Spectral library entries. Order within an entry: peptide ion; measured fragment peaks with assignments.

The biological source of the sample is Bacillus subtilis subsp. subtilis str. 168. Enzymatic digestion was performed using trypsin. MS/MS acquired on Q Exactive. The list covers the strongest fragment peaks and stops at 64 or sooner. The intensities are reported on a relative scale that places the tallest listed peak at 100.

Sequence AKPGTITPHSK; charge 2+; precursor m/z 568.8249
1065.601,"2" y10+;
937.511,"79" y9+;
919.500,"23" y9-H2O+;
901.488,"3";
893.487,"1";
840.457,"14" y8+;
822.446,"4" y8-H2O+;
809.415,"2";
791.406,"4";
783.437,"6" y7+;
765.425,"5" y7-H2O+;
704.374,"3";
682.388,"4" y6+;
551.293,"6" y5-H2O+;
525.278,"2";
468.257,"22" y4+;
452.250,"3";
450.246,"4" y4-H2O+;
423.198,"1" internal TPHS;
371.204,"20" y3+;
369.213,"2" internal PGTI;
353.193,"7" y3-H2O+;
351.203,"2";
341.218,"2";
336.167,"3" internal TPH;
323.209,"1";
322.151,"1" internal PHS;
318.156,"3" internal TPH-H2O;
280.167,"1" b3-NH3+;
256.129,"7" internal PGT;
254.150,"2";
243.108,"1";
238.118,"2" internal PGT-H2O;
235.119,"7" internal PH;
234.145,"9" y2+;
225.098,"6" internal HS;
216.135,"2" y2-H2O+;
200.139,"15" b2+;
183.113,"3" b2-NH3+;
155.118,"3";
155.081,"8" internal PG;
147.113,"3" y1+;
129.102,"100" y1-H2O+;
127.087,"2" internal PG-CO;
110.072,"5" imm(H)
Certainty: 0.99

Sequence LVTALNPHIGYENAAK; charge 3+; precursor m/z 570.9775
1326.679,"4" y12+;
1214.616,"3";
1122.469,"6";
1099.553,"47" y10+;
1075.637,"12";
1051.428,"3";
1004.493,"10";
1002.510,"7";
1002.502,"10" y9+;
953.417,"18";
938.576,"5";
865.441,"14" y8+;
857.423,"7";
855.494,"13";
832.375,"7";
779.367,"9";
778.366,"3";
752.357,"22" y7+;
750.394,"8";
749.883,"10" y14++;
699.367,"4" y13++;
554.251,"4";
400.220,"7" internal TALN;
316.112,"6";
310.176,"16";
287.134,"4";
286.176,"7" internal TAL;
285.135,"30";
276.155,"6";
257.140,"32";
254.148,"7";
240.135,"3";
235.119,"11" internal PH;
228.134,"8" internal LN;
228.113,"4";
218.152,"9" y2+;
213.160,"26" b2+;
212.118,"4";
210.480,"12";
201.124,"4" y2-NH3+;
200.140,"5" y2-H2O+;
195.090,"8";
185.165,"100" a2+;
183.113,"4";
175.120,"9";
173.130,"3";
173.092,"23" internal TA;
170.060,"21";
166.062,"4";
159.092,"44";
159.078,"4";
147.113,"40" y1+;
145.098,"13" y3++;
138.066,"6";
136.076,"33" imm(Y);
132.081,"9";
130.086,"27" y1-NH3+;
130.065,"7";
129.103,"36" y1-H2O+;
120.081,"6";
115.087,"4";
110.072,"80" imm(H);
102.056,"6" imm(E);
101.072,"9"
Certainty: 0.99

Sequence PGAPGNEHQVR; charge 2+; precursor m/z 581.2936
1064.519,"17" y10+;
1007.502,"3" y9+;
957.324,"2";
936.465,"100" y8+;
839.414,"19" y7+;
782.392,"5" y6+;
762.356,"2";
668.346,"5" y5+;
663.286,"2" internal PGNEHQ;
539.302,"19" y4+;
504.256,"2" y9++;
460.226,"3" y8-NH3++;
420.208,"4" y7++;
402.244,"7" y3+;
398.164,"2" internal PGNE;
274.188,"3" y2+;
269.125,"5" internal PGN;
226.119,"37" b3+;
224.041,"2";
215.139,"3";
201.541,"2";
201.232,"2";
198.124,"9" a3+;
187.147,"2";
175.119,"17" y1+;
173.574,"2";
169.134,"2";
155.081,"95" b2+;
147.113,"4";
141.102,"2";
137.154,"2";
136.075,"5";
129.102,"6";
127.086,"13" a2+;
121.779,"2";
120.081,"10";
114.655,"1";
114.009,"2";
110.071,"2" imm(H)
Certainty: 0.99